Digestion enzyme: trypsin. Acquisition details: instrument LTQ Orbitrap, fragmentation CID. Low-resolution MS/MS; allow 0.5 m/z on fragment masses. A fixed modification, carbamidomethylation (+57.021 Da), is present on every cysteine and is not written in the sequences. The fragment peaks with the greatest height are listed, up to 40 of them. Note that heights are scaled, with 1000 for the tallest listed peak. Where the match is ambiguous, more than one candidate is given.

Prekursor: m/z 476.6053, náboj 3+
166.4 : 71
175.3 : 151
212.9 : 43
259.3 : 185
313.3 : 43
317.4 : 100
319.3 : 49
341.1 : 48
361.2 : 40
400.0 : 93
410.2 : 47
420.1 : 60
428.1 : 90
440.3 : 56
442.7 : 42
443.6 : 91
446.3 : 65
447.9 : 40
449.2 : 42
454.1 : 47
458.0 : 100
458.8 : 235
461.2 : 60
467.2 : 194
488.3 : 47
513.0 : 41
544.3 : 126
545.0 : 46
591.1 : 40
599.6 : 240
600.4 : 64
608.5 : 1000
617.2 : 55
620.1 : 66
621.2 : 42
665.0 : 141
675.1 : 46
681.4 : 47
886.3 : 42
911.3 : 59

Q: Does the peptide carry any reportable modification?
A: The answer is no.

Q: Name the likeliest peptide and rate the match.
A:
1. VLQIVKDDADRR [99%]

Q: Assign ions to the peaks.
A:
y1: 175.3
y3: 446.3
y4++: 259.3
y9++: 544.3
y10++: 608.5
y11++: 665.0
y11+++: 443.6
b4: 454.1
b6: 681.4
y3-H2O: 428.1
y10-H2O++: 599.6
y10-H2O+++: 400.0

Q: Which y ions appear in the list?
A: y1, y3, y4, y9, y10 and y11.

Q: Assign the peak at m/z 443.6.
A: The ion at m/z 443.6 is y11+++, corresponding to the last 11 residues (LQIVKDDADRR), charge 3+.

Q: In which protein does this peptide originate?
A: Aspartokinase (C8U37_105124, A0A2T5IN30), residues 20 to 31.